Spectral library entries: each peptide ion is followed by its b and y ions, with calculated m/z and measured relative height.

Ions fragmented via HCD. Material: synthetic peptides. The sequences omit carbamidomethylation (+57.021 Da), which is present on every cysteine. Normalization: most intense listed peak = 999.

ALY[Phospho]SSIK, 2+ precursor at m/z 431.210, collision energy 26
[147.113,100] = y_1
[185.128,160] = b_2
[260.197,30] = y_2
[347.229,30] = y_3
[395.691,330] = y_6^2+
[428.158,50] = b_3
[434.261,120] = y_4
[515.190,10] = b_4
[602.222,10] = b_5
[677.291,999] = y_5
[790.375,210] = y_6

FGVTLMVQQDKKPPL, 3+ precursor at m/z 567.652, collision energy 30
[132.102,50] = y_1
[205.097,470] = b_2
[229.155,270] = y_2
[304.166,100] = b_3
[326.207,999] = y_3
[405.213,50] = b_4
[454.302,80] = y_4
[477.274,60] = y_8^2+
[518.297,30] = b_5
[526.809,200] = y_9^2+
[582.397,60] = y_5
[592.329,390] = y_10^2+
[648.871,350] = y_11^2+
[697.424,50] = y_6
[699.395,759] = y_12^2+
[748.929,180] = y_13^2+
[777.440,350] = y_14^2+
[825.483,60] = y_7
[953.541,80] = y_8
[1004.523,20] = b_9
[1052.610,60] = y_9
[1183.650,30] = y_10

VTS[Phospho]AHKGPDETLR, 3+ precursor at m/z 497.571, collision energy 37
[175.119,150] = y_1
[201.123,50] = b_2
[288.203,50] = y_2
[365.690,70] = y_6^2+
[389.251,160] = y_3
[458.248,90] = y_8^2+
[518.293,310] = y_4
[526.778,210] = y_9^2+
[562.296,40] = y_10^2+
[633.320,160] = y_5
[730.373,210] = y_6
[787.394,999] = y_7
[915.489,410] = y_8
[1052.548,30] = y_9

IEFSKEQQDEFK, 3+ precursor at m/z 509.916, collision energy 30
[147.113,170] = y_1
[243.134,340] = b_2
[294.181,300] = y_2
[423.224,90] = y_3
[526.256,290] = y_8^2+
[538.251,80] = y_4
[569.772,420] = y_9^2+
[643.307,999] = y_10^2+
[666.309,80] = y_5
[707.828,519] = y_11^2+
[794.368,150] = y_6
[923.411,360] = y_7
[1051.505,110] = y_8
[1138.537,90] = y_9

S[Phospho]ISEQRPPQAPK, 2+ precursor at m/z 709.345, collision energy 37
[147.113,190] = y_1
[244.166,999] = y_2
[281.090,20] = b_2
[315.203,210] = y_3
[443.261,20] = y_4
[461.267,60] = y_8^2+
[525.788,30] = y_9^2+
[540.314,60] = y_5
[569.304,170] = y_10^2+
[625.846,60] = y_11^2+
[637.367,350] = y_6
[781.324,30] = b_6
[793.468,120] = y_7
[921.526,150] = y_8
[1050.569,130] = y_9
[1103.488,20] = b_9
[1137.601,260] = y_10
[1174.525,50] = b_10

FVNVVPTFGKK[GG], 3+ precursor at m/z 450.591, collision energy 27
[247.144,240] = b_2
[297.174,60] = y_4^2+
[361.187,410] = b_3
[389.251,60] = y_2
[396.224,440] = y_6^2+
[445.758,70] = y_7^2+
[446.272,250] = y_3
[460.255,410] = b_4
[559.324,160] = b_5
[593.341,380] = y_4
[656.377,20] = b_6
[694.388,190] = y_5
[791.441,999] = y_6
[890.509,130] = y_7
[989.578,30] = y_8

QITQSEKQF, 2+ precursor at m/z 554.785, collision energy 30
[166.086,999] = y_1
[242.150,250] = b_2
[294.145,200] = y_2
[422.240,240] = y_3
[434.214,120] = y_7^2+
[472.246,100] = b_8^2+
[638.314,370] = y_5
[766.373,130] = y_6
[815.426,110] = b_7
[867.421,509] = y_7

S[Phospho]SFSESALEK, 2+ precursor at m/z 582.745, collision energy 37
[147.113,330] = y_1
[255.038,30] = b_2
[276.155,180] = y_2
[389.239,220] = y_3
[402.106,60] = b_3
[460.277,100] = y_4
[547.309,380] = y_5
[676.351,220] = y_6
[763.383,999] = y_7
[910.452,110] = y_8
[997.484,30] = y_9